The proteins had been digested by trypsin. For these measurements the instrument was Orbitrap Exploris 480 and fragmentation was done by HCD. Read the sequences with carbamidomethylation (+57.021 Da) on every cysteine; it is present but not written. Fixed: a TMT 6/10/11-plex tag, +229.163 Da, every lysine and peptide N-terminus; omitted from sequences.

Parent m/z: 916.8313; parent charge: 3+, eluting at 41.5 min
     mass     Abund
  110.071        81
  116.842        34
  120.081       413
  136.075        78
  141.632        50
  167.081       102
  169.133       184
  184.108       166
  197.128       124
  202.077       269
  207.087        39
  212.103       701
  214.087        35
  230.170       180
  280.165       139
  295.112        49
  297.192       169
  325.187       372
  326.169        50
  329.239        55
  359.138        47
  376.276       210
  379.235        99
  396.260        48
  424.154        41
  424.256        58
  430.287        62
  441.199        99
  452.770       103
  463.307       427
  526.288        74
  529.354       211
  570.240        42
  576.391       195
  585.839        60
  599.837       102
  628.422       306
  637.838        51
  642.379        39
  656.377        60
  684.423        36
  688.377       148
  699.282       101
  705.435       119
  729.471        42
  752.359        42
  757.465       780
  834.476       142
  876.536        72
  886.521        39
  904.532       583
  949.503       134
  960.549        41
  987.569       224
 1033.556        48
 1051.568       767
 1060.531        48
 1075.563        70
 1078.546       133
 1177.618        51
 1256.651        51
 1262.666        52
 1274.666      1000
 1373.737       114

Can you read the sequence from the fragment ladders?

Precursor at m/z 916.8313 and 3+, hence neutral mass 2747.472 Da.

We read the y series from the C-terminus, starting from water plus a proton (19.018):
y1 376.276: +357.258 = K(+229.16)
y2 463.307: +87.031 = S
y3 576.391: +113.084 = L/I
y4 705.435: +129.044 = E
y5 834.476: +129.041 = E
y6 949.503: +115.027 = D
y7 1078.546: +129.043 = E
y8 1177.618: +99.072 = V
y9 1274.666: +97.048 = P
y10 1373.737: +99.071 = V
Delta (MH+ - last y): 1374.74 = a stretch of undetermined residues

From a start of one proton (1.007), the b ions read from the N-terminal end:
b1 329.239: +328.232 = V with the terminal +229.16
b2 430.287: +101.048 = T
b3 529.354: +99.067 = V
b4 628.422: +99.068 = V
b5 757.465: +129.043 = E
b6 904.532: +147.067 = F
b7 1051.568: +147.036 = M(+15.99)
b9 1262.666: +211.098 = possibly N + P

The complement of y 1373.737 lies 113.08 from b 1262.666: L/I

Partial sequence: VTVVEFM(+15.99)<211.098>LVPVEDEELSK. L is written for L/I.

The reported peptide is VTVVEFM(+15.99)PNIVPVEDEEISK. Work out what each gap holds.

Gap 211.098 -> PN (211.096)
Peptide mass: 2747.471 Da (calculated).

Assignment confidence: 99%
Assigned peaks:
120.081,imm. F
169.133,internal VP-CO
184.108,internal PN-CO
197.128,internal VP
212.103,internal PN
230.170,tag ion
295.112,internal FM(+15.99)
325.187,internal PNI
326.169,internal PVE
329.239,b1
359.138,internal M(+15.99)PN
376.276,y1
424.154,internal EFM(+15.99)
424.256,internal PNIV
430.287,b2
441.199,internal PVED
463.307,y2
529.354,b3
570.240,internal PVEDE
576.391,y3
628.422,b4
637.838,y9++
699.282,internal PVEDEE
705.435,y4
729.471,a5
757.465,b5
834.476,y5
876.536,a6
886.521,b6-H2O
904.532,b6
949.503,y6
987.569,b7-CH4SO
1033.556,b7-H2O
1051.568,b7
1060.531,y7-H2O
1078.546,y7
1177.618,y8
1256.651,y9-H2O
1262.666,b9
1274.666,y9
1373.737,y10